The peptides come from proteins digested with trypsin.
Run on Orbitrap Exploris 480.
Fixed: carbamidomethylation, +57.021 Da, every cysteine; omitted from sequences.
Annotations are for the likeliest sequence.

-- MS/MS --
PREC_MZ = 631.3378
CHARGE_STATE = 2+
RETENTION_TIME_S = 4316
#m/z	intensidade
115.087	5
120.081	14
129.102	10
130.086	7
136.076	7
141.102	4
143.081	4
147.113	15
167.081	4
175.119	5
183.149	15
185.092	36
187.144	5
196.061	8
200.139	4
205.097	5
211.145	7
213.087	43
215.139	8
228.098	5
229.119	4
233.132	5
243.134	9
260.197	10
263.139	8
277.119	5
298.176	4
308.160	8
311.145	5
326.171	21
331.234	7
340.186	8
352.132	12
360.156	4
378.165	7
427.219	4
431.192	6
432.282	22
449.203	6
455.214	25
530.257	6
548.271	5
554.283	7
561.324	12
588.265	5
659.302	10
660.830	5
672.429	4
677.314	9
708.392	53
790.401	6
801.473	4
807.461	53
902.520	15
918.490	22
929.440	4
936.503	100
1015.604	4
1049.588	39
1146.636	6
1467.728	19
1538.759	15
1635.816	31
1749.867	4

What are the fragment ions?
147.113: y1 +K | 260.197: y2 +L | 331.234: y3 +A | 432.282: y4 +T | 561.324: y5 +E | 708.392: y6 +F | 807.461: y7 +V | 936.503: y8 +E | 1049.588: y9 +I | 1146.636: y10 +P | 213.087: b2 +DP | 326.171: b3 +I | 455.214: b4 +E | 554.283: b5 +V | 129.102: y1-H2O | 130.086: y1-NH3 | 918.490: y8-H2O | 308.160: b3-H2O | 185.092: a2 | 298.176: a3 | 427.219: a4 | 183.149: internal PI-CO | 211.145: internal PI | 215.139: internal IE-CO | 229.119: internal EV | 243.134: internal IE | 277.119: internal FE | 340.186: internal PIE | 360.156: internal FET-H2O | 378.165: internal FET | 449.203: internal FETA | 120.081: imm(F)

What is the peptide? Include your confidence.
DPIEVFETALK (0.99)

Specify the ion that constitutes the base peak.
Identity of m/z 936.503: y8 - the last 8 residues (EVFETALK), charge 1+.

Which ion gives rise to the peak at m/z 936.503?
Ion: y8. m/z: 936.503. Corresponds to the last 8 residues (EVFETALK), charge 1+.

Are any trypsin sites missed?
Zero missed sites.

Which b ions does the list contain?
b2, b3, b4 and b5.